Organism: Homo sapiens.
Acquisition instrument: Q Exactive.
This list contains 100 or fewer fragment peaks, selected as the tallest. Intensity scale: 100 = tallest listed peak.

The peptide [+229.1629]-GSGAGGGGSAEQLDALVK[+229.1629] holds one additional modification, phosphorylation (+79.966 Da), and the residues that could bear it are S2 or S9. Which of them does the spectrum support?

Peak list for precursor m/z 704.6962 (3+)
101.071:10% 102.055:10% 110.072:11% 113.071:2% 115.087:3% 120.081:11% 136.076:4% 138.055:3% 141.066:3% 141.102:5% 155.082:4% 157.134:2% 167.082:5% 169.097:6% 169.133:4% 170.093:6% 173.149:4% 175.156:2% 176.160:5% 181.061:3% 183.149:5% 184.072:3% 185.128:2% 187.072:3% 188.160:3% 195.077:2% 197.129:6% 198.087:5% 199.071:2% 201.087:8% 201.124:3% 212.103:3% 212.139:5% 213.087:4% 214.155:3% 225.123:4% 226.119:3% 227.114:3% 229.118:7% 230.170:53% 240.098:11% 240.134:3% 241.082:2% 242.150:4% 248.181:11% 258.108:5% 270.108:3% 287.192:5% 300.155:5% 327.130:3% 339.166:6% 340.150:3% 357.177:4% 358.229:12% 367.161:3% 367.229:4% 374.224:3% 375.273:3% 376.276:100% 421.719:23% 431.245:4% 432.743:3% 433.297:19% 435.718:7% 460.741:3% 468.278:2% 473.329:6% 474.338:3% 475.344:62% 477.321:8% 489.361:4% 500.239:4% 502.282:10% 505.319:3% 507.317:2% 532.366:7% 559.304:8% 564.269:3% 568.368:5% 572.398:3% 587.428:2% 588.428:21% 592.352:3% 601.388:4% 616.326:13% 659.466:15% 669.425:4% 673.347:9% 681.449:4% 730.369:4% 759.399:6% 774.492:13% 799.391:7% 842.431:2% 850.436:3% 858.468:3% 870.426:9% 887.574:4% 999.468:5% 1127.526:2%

It is on S9, making the peptide [+229.1629]-GSGAGGGGS[+79.9663]AEQLDALVK[+229.1629]. Localization to S9 is in line with b4 at 502.282, b6 at 616.326 and b7 at 673.347; localization to S2 is not.

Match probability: 99%
Peak annotations: 101.071 = imm Q | 102.055 = imm E | 230.170 = whole tag | 287.192 = b1 | 300.155 = internal LDA | 357.177 = internal QLD | 374.224 = b2 | 376.276 = y1 | 431.245 = b3 | 475.344 = y2 | 502.282 = b4 | 559.304 = b5 | 588.428 = y3 | 616.326 = b6 | 659.466 = y4 | 673.347 = b7 | 730.369 = b8 | 774.492 = y5 | 799.391 = b9-H3PO4 | 870.426 = b10-H3PO4 | 887.574 = y6 | 999.468 = b11-H3PO4 | 1127.526 = b12-H3PO4